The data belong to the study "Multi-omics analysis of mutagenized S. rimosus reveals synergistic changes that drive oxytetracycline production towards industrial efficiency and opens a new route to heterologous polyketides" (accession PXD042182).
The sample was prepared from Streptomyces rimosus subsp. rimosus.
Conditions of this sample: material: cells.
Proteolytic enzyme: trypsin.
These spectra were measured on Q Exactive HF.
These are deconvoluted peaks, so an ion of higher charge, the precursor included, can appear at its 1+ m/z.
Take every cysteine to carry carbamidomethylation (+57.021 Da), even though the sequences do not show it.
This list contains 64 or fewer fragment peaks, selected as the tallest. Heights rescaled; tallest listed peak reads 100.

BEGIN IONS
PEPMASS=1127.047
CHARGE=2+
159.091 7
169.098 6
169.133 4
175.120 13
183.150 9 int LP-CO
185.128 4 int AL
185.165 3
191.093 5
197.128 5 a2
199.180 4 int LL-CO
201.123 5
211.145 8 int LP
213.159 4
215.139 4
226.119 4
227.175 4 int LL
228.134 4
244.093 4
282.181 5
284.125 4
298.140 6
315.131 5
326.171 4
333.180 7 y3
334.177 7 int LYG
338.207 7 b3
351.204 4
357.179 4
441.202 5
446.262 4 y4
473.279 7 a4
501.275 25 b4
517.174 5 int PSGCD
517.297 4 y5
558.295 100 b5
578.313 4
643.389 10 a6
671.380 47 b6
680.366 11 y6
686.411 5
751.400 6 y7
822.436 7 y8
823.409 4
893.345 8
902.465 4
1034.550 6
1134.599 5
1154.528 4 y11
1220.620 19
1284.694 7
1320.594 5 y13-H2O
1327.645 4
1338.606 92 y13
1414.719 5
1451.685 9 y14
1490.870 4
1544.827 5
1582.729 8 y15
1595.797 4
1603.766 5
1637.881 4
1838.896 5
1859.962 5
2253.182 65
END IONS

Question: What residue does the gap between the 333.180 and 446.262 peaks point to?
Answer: Gap 113.082: leucine or isoleucine (L/I), residue mass 113.084.

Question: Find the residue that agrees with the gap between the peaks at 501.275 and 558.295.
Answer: The separation is 57.020, consistent with glycine (G) at residue mass 57.021.

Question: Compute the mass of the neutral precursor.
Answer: 2252.079 Da [(m/z − 1.00728) × 2].

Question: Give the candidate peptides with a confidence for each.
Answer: [Gln->pyro-Glu]-QLLYGLMLPSGCDAAYALADK (prob. 99%)

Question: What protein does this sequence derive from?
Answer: D-alanyl-D-alanine carboxypeptidase (SRIMR7_00835, A0ABY3YSP0), residues 146 to 166.